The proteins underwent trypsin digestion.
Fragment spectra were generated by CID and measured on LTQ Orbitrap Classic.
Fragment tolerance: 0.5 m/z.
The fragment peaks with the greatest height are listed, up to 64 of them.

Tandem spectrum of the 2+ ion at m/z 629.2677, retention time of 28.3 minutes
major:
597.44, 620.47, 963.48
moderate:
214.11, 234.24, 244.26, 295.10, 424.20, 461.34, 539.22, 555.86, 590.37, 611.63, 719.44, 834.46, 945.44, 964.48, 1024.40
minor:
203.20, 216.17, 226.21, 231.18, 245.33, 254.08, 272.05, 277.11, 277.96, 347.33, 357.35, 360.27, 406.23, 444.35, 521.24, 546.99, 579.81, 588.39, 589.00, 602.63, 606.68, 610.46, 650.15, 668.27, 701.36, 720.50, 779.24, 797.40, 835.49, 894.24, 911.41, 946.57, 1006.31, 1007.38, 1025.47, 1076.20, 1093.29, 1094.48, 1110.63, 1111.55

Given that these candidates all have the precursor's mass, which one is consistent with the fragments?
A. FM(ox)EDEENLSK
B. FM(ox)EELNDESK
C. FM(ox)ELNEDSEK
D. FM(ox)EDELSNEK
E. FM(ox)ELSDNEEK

FM(ox)EDEENLSK, listed as A. Matching the b and y ions to the spectrum gives 18 for A, 9 for B, 7 for C, 12 for D and 7 for E.

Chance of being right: 0.99
Labelled peaks: y2 at 234.24; y3 at 347.33; y4 at 461.34; y5 at 590.37; y6 at 719.44; y6²⁺ at 360.27; y7 at 834.46; y8 at 963.48; y9 at 1110.63; y9²⁺ at 555.86; b2 at 295.10; b3 at 424.20; b4 at 539.22; b5 at 668.27; b6 at 797.40; b7 at 911.41; b8 at 1024.40; b9 at 1111.55; y8-H2O at 945.44; b2-H2O at 277.11; b3-H2O at 406.23; b4-H2O at 521.24; b6-H2O at 779.24; b8-NH3 at 1007.38; parent-H2O²⁺ at 620.47; y6 isotope at 720.50; y7 isotope at 835.49; y8-H2O isotope at 946.57; y8 isotope at 964.48; b8 isotope at 1025.47